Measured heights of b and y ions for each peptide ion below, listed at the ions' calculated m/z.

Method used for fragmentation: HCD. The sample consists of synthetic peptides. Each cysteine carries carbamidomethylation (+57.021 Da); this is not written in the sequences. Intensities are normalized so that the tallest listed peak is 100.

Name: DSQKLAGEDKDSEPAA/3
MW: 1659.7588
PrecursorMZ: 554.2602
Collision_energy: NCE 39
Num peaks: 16
161.092 30 y2
203.066 53 b2
258.145 100 y3
331.125 34 b3
459.220 34 b4
536.767 14 b10++
572.304 99 b5
594.281 41 b11++
637.797 17 b12++
643.341 70 b6
700.362 14 b7
702.318 39 b13++
829.405 20 b8
944.432 27 b9
1072.527 6 b10
1187.554 7 b11

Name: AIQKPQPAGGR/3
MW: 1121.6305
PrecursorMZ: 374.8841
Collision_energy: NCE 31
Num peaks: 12
175.119 24 y1
185.128 11 b2
229.130 7 y5++
289.162 11 y3
341.685 11 y7++
360.199 11 y4
405.733 14 y8++
457.252 68 y5
469.762 2 y9++
585.310 5 y6
682.363 100 y7
810.458 1 y8

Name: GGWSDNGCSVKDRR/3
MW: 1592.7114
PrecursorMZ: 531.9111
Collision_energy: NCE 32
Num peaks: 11
115.050 1 b2
166.114 2 y2++
175.119 8 y1
301.130 5 b3
331.220 9 y2
388.162 2 b4
489.251 9 y8++
546.272 28 y9++
603.786 24 y10++
647.302 100 y11++
740.341 9 y12++

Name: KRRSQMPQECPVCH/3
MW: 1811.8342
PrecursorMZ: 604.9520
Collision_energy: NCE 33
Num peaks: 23
156.077 100 y1
221.156 1 b3++
256.618 1 y4++
264.672 1 b4++
285.203 1 b2
316.107 45 y2
328.701 1 b5++
394.221 3 b6++
415.176 1 y3
441.304 1 b3
442.748 2 b7++
506.777 5 b8++
512.229 7 y4
513.710 3 y8++
571.298 28 b9++
651.314 18 b10++
672.259 2 y5
699.840 11 b11++
749.374 58 b12++
787.436 1 b6
801.302 1 y6
829.390 11 b13++
1026.413 2 y8

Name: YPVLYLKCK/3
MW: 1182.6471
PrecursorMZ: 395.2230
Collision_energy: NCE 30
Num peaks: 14
147.113 10 y1
261.123 9 b2
307.143 66 y2
356.197 14 y5++
360.192 6 b3
412.739 27 y6++
435.238 51 y3
462.273 21 y7++
473.276 15 b4
510.799 43 y8++
548.323 50 y4
711.386 77 y5
824.470 100 y6
923.538 29 y7

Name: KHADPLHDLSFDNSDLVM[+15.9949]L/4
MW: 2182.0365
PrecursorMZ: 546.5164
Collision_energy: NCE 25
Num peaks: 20
132.102 100 y1
279.137 32 y2
378.206 8 y3
452.225 5 b4
459.558 9 b12+++
491.290 5 y4
497.572 4 b13+++
514.270 8 b9++
526.583 7 b14+++
549.278 7 b5
557.786 28 b10++
602.620 5 b16+++
606.317 5 y5
631.320 18 b11++
662.362 5 b6
688.833 41 b12++
693.349 7 y6
745.855 22 b13++
846.884 13 b15++
903.426 17 b16++

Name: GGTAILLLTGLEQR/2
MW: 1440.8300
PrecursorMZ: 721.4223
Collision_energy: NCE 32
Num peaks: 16
175.119 9 y1
216.098 11 b3
287.135 33 b4
303.178 24 y2
400.219 29 b5
432.220 8 y3
513.303 24 b6
545.304 9 y4
602.326 59 y5
626.387 13 b7
703.373 84 y6
739.471 3 b8
816.457 100 y7
929.541 97 y8
1042.625 99 y9
1155.710 25 y10